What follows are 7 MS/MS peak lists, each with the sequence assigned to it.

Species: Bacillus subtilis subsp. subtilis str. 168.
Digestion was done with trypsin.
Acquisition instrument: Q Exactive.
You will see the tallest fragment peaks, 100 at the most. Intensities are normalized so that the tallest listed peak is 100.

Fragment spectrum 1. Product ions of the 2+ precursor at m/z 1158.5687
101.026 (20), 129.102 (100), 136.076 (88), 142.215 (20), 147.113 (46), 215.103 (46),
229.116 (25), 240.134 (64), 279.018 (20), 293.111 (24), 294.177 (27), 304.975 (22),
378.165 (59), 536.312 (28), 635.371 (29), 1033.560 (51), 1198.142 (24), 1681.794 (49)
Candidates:
1) DVYEKGESLDFPDSVVELFK 90%
PTMs: none; Calculated monoisotopic mass: 2315.1209 Da; Share of listed intensity explained: 67%; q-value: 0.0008; From protein: Pyruvate carboxylase (pyc, Q9KWU4); Taxon: Bacillus subtilis; Order taken from the database: D1-V2, E4-F11, P12-V15, E17-L18
Annotation: 129.102 [y1-H2O], 136.076 [immonium Y], 378.165 [b3], 1033.560 [y9], 147.113 [y1], 215.103 [b2], 635.371 [y5], 536.312 [y4], 294.177 [y2], 293.111 [int. YE]

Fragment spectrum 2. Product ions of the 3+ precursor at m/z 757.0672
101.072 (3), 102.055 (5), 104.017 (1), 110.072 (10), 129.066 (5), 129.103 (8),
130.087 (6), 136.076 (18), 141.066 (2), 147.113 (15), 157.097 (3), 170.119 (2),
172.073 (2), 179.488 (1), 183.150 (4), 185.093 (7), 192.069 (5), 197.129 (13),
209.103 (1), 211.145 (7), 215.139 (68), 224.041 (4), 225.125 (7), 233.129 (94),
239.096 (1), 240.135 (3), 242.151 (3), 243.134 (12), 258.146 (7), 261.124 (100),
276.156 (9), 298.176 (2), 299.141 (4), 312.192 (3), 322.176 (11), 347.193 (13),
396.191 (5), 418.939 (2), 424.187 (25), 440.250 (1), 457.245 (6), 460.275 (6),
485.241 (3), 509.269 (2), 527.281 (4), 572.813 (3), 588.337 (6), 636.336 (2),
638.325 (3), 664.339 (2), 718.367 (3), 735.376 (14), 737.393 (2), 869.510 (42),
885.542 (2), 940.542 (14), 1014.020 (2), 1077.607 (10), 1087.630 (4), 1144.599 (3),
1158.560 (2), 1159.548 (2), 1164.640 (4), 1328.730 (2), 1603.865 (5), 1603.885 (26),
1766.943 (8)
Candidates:
1) ELPYYPLTQSHAPAIQLAEK 99%
PTMs: none; Calculated monoisotopic mass: 2268.1790 Da; Share of listed intensity explained: 85%; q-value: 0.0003; From protein: Uncharacterized aminotransferase YhxA (yhxA, P33189); Taxon: Bacillus subtilis; Order taken from the database: E1-L2, P3-Y4, P6-Q9, P13-I15
Annotation: 261.124 [int. PY], 233.129 [int. PY-CO], 215.139 [a2], 869.510 [y8], 1603.885 [y15], 424.187 [int. PYY], 136.076 [immonium Y], 147.113 [y1], 735.376 [int. PYYPLT], 940.542 [y9], 347.193 [y3], 243.134 [b2], 322.176 [b3-H2O], 110.072 [immonium H], 1077.607 [y10], 276.156 [y2], 1766.943 [y16], 129.103 [y1-H2O], 225.125 [b2-H2O], 258.146 [y2-H2O], 211.145 [int. LP], 130.087 [y1-NH3], 588.337 [y5], 460.275 [y4], 102.055 [a1], 183.150 [int. LP-CO], 1164.640 [y11], 527.281 [int. PLTQS], 240.135 [int. APA], 312.192 [a3], 485.241 [b4-H2O], 242.151 [int. IQ], 101.072 [immonium Q], 664.339 [int. PLTQSH], 440.250 [int. PLTQ], 209.103 [int. HA]

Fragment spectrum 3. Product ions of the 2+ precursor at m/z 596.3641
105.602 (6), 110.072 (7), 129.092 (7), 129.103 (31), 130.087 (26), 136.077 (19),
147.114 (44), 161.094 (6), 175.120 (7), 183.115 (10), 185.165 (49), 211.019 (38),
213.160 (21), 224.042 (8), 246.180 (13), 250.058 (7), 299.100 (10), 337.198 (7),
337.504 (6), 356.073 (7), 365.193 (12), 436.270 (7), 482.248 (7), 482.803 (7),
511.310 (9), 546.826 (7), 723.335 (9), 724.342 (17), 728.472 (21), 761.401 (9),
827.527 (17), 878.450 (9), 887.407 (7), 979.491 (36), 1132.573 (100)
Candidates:
1) VAGHVLQIGAVK 99%
PTMs: none; Calculated monoisotopic mass: 1190.7135 Da; Share of listed intensity explained: 33%; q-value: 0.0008; From protein: Chorismate synthase (aroC, P31104); Taxon: Bacillus subtilis; Order taken from the database: L6-A10
Annotation: 147.114 [y1], 129.103 [y1-H2O], 130.087 [y1-NH3], 728.472 [y7], 827.527 [y8], 246.180 [y2], 365.193 [b4], 511.310 [y10++], 337.198 [a4], 110.072 [immonium H], 482.803 [y9++], 546.826 [y11++]

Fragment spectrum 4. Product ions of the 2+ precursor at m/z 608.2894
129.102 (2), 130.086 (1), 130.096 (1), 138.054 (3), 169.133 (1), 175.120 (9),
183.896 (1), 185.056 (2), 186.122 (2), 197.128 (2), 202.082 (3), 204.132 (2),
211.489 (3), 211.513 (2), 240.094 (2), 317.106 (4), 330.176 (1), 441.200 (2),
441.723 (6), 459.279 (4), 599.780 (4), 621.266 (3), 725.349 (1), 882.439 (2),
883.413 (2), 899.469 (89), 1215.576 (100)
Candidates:
1) SNDPVEDQRR 90%
PTMs: none; Calculated monoisotopic mass: 1214.5640 Da; Share of listed intensity explained: 89%; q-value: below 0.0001; From protein: Isochorismate synthase DhbC (dhbC, P45744); Taxon: Bacillus subtilis; Order taken from the database: S1-N2, P4-D7, Q8-R9
Annotation: 1215.576 [precursor], 899.469 [y7], 175.120 [y1], 441.723 [y7-NH3++], 459.279 [y3], 599.780 [precursor-NH3++], 317.106 [b3], 202.082 [b2], 441.200 [int. DPVE], 882.439 [y7-NH3], 197.128 [int. PV], 185.056 [b2-NH3], 169.133 [int. PV-CO]

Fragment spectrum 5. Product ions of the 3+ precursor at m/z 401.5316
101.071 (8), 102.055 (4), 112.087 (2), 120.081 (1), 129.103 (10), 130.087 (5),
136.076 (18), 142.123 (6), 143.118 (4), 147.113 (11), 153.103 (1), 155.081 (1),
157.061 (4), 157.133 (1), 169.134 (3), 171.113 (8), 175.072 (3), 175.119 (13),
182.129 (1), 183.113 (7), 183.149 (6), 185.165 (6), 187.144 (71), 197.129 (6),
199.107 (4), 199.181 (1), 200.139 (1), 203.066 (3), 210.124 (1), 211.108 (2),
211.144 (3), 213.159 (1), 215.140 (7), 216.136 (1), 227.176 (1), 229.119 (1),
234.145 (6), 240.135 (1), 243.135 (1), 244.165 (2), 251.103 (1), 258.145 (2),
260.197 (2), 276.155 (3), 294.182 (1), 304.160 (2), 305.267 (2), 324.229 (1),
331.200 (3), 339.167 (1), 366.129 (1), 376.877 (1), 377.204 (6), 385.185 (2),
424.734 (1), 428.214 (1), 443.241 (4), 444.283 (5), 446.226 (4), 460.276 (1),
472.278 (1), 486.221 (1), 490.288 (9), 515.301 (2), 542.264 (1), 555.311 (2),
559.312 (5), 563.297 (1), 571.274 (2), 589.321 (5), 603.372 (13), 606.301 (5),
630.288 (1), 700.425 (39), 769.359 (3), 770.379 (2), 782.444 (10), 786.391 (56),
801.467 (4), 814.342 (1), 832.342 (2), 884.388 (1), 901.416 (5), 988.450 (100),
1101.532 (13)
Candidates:
1) TISDYYRER 99%
PTMs: none; Calculated monoisotopic mass: 1201.5728 Da; Share of listed intensity explained: 56%; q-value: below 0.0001; From protein: FMN reductase (NADPH) (nfrA1, P39605); Taxon: Bacillus subtilis; Order taken from the database: Y5-R7
Annotation: 988.450 [y7], 187.144 [a2], 786.391 [y5], 136.076 [immonium Y], 1101.532 [y8], 175.119 [y1], 215.140 [b2], 197.129 [b2-H2O], 901.416 [y6], 606.301 [y4-NH3], 443.241 [y3-NH3], 102.055 [immonium E], 203.066 [int. SD], 769.359 [y5-NH3], 175.072 [int. SD-CO], 385.185 [y5-NH3++], 304.160 [y2], 112.087 [immonium R-NH3], 884.388 [y6-NH3], 366.129 [int. SDY], 542.264 [y8-H2O++]

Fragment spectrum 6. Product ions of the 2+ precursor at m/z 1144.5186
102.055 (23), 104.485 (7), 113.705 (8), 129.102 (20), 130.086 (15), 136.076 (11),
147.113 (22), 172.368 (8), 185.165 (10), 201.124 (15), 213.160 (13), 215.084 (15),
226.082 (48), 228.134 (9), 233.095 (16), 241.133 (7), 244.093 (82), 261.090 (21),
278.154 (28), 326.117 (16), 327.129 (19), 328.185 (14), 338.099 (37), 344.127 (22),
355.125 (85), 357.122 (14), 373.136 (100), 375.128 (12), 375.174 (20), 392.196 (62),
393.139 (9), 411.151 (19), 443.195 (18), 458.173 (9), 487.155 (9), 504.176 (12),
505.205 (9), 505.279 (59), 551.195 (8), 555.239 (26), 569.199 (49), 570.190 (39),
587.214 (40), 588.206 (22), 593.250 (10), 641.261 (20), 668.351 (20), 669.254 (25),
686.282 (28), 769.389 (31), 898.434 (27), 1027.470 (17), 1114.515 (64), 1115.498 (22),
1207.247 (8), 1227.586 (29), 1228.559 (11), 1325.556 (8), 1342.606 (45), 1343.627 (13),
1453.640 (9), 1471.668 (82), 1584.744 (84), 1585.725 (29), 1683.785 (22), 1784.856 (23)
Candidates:
1) ENEMTVLEDISEETYLNMK 99%
PTMs: none; Calculated monoisotopic mass: 2287.0236 Da; Share of listed intensity explained: 71%; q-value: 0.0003; From protein: Uncharacterized protein YkzT (ykzT, C0H406); Taxon: Bacillus subtilis; Order taken from the database: E1-N2
Annotation: 373.136 [b3], 355.125 [b3-H2O], 1584.744 [y13], 244.093 [b2], 1471.668 [y12], 1114.515 [y9], 392.196 [y3], 505.279 [y4], 226.082 [b2-H2O], 1342.606 [y11], 587.214 [b5-H2O], 769.389 [y6], 1227.586 [y10], 686.282 [b6-H2O], 278.154 [y2], 898.434 [y7], 1784.856 [y15], 102.055 [a1], 147.113 [y1], 588.206 [b5-NH3], 1683.785 [y14], 261.090 [int. EM], 668.351 [y5], 375.174 [y3-NH3], 129.102 [y1-H2O], 1027.470 [y8], 233.095 [int. MT], 215.084 [int. MT-H2O], 201.124 [int. TV], 130.086 [y1-NH3], 213.160 [int. VL], 504.176 [b4], 136.076 [immonium Y], 185.165 [int. VL-CO], 487.155 [b4-NH3], 228.134 [int. LN], 1453.640 [y12-H2O]

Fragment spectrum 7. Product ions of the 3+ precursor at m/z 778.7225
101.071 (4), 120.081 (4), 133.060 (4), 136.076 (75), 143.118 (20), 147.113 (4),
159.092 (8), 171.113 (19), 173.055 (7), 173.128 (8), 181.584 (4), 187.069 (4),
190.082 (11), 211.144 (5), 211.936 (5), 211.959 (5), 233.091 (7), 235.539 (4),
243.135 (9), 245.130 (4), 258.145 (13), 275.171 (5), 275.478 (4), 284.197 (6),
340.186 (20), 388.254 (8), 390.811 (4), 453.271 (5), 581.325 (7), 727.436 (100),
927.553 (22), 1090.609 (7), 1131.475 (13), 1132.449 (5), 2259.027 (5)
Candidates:
1) AVIEC[+71.0371]EDADNLYSIPLELQK 90%
From protein: CTP synthase (pyrG, P13242); Taxon: Bacillus subtilis
Annotation: 727.436 [y6], 136.076 [immonium Y], 927.553 [y8], 143.118 [a2], 340.186 [int. PLE], 171.113 [b2], 258.145 [y2-NH3], 243.135 [int. IE], 388.254 [y3], 1090.609 [y9], 284.197 [b3], 275.171 [y2], 453.271 [int. IPLE], 211.144 [int. IP], 147.113 [y1], 101.071 [immonium Q]